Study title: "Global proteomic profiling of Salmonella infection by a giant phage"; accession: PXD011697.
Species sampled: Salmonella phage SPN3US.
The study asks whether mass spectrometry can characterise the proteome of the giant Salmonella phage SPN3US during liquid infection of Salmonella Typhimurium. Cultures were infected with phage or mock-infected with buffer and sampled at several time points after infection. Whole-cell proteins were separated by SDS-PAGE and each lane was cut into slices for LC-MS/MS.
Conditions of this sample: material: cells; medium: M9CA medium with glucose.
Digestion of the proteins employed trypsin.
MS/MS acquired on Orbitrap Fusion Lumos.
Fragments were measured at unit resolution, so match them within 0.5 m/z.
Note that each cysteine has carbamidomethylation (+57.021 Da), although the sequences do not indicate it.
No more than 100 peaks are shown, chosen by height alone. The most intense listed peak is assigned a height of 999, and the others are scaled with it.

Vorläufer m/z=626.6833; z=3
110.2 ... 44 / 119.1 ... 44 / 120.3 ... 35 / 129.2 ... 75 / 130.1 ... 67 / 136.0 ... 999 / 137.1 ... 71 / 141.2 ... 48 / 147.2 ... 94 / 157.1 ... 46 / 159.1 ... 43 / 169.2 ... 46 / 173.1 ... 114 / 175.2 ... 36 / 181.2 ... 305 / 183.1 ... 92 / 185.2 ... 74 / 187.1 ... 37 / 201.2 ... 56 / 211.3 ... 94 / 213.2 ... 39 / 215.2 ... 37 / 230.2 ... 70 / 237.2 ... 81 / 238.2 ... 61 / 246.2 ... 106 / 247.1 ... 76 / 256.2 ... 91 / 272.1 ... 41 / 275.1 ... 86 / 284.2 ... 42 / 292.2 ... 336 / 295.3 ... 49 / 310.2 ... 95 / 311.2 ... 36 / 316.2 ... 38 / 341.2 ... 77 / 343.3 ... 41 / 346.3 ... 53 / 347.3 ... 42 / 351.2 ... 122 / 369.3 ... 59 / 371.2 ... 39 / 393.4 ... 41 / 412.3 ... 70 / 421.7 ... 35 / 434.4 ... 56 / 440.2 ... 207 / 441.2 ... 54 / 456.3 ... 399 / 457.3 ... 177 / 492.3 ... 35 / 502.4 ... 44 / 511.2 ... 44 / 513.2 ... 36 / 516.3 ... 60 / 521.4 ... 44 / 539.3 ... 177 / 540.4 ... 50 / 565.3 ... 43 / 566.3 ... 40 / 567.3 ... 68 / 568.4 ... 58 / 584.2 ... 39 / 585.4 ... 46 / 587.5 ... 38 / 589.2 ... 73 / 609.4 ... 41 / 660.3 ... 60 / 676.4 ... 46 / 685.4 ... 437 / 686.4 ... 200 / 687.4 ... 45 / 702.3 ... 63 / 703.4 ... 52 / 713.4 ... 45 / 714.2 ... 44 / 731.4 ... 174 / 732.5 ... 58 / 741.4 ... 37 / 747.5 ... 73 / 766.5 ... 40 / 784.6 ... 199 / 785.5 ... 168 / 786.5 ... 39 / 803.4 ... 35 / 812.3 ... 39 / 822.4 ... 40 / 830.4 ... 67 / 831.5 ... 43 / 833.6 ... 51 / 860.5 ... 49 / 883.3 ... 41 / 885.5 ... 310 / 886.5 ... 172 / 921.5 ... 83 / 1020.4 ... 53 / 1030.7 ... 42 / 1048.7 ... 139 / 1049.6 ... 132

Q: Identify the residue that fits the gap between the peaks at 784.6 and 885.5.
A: Difference 100.9, in line with threonine (T) (residue mass 101.0).

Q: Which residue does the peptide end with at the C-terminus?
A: K = lysine.

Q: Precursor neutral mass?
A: Subtract 1.00728 from the m/z and multiply the result by 3: 1877.028 Da.

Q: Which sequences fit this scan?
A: YQPASLAVYTVTQPIVK 0.99

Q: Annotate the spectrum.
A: 136.0 (imm Y), 147.2 (y1), 246.2 (y2), 275.1 (b2-NH3), 292.2 (b2), 371.2 (b3-H2O), 456.3 (y4), 539.3 (b10-H2O²⁺ or b10-NH3²⁺), 660.3 (b6), 685.4 (y6), 686.4 (y6 M+1), 713.4 (b7-H2O), 731.4 (b7), 732.5 (b7 M+1), 766.5 (y7-H2O), 784.6 (y7), 830.4 (b8), 831.5 (b8 M+1), 885.5 (y8), 886.5 (y8 M+1), 1048.7 (y9)

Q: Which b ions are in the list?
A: b2, b6, b7 and b8.